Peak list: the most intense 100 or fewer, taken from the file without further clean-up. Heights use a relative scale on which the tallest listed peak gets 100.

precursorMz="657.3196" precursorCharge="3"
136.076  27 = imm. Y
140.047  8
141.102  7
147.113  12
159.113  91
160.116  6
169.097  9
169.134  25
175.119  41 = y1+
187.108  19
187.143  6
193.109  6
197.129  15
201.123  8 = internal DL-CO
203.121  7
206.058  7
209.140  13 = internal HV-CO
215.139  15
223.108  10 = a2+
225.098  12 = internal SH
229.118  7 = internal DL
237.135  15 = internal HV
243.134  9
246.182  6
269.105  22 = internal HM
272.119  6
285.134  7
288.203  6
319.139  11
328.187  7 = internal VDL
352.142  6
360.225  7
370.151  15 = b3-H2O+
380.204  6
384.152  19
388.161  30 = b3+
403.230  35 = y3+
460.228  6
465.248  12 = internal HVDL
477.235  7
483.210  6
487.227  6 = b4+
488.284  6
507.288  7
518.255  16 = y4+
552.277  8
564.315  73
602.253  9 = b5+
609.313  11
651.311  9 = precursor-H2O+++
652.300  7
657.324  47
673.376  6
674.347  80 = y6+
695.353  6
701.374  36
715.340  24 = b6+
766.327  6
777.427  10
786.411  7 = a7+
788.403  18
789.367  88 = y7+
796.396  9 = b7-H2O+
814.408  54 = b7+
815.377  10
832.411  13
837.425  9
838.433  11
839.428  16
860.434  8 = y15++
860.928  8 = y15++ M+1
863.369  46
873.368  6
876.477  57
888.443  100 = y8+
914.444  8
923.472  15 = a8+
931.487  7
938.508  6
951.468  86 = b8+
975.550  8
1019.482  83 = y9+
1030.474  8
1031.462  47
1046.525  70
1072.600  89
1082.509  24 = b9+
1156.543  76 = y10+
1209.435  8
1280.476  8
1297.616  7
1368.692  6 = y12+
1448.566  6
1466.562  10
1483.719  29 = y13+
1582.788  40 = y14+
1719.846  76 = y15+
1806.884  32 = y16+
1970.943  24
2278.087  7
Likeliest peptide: YSHVDLVHMVDGVDIDR
Est. probability: 0.99
Mods: none | Elemental formula: C85H132N24O28S | Theoretical neutral mass: 1968.9364 Da | Precursor error: +0.3 ppm | Intensity explained: 52% | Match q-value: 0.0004 | Source protein: serine--tRNA ligase (NEMVEDRAFT_v1g239510, A7RN37) | Measured neutral mass: 1968.937 Da | Order taken from the database: G12-V13, I15-D16

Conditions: Sample from Nematostella vectensis. Protein digestion was performed with trypsin. Tandem mass spectra were obtained on Q Exactive. Multiply charged fragments may be listed at their singly charged m/z, since the data were charge-deconvoluted.